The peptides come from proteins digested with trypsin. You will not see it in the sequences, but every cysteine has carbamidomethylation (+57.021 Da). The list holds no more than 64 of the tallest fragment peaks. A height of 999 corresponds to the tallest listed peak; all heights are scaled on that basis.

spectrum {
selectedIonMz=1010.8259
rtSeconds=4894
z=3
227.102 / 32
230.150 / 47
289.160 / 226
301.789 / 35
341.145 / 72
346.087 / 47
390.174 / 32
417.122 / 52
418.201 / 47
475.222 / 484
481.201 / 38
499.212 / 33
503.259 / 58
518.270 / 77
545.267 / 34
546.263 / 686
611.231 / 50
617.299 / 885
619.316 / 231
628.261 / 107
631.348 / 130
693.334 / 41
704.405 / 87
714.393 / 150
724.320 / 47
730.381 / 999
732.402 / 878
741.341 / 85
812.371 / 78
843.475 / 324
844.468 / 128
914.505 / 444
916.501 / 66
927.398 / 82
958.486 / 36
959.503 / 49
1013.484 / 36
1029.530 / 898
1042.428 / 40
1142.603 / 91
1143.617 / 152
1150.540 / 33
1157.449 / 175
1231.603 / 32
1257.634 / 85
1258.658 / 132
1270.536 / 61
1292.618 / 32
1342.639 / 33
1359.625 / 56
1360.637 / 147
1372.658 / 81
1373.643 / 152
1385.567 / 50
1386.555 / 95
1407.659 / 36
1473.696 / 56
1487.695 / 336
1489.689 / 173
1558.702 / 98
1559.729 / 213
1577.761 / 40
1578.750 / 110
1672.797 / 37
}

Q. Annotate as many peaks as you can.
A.
289.160,y2 +NR
418.201,y3 +E
475.222,y4 +G
546.263,y5 +A
617.299,y6 +A
730.381,y7 +L
843.475,y8 +I
914.505,y9 +A
1029.530,y10 +D
1142.603,y11 +I
1257.634,y12 +D
1372.658,y13 +D
1487.695,y14 +D
230.150,b2 +TK
619.316,b7
732.402,b8 +L
958.486,b10 +PE
714.393,b8-H2O
1342.639,b14-NH3
704.405,a8
227.102,internal PE
341.145,internal PEN
346.087,internal DDD
417.122,internal ADDD
499.212,internal PENGT

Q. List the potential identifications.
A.
- TKGGFGALPENGTELADDDIDAILAAGENR (very high)

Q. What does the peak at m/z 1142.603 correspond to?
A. Ion y11 is the peak at m/z 1142.603: the last 11 residues (IDAILAAGENR), charge 1+.

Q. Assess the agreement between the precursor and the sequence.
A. Error -0.6 ppm vs. calculated m/z 1010.8265.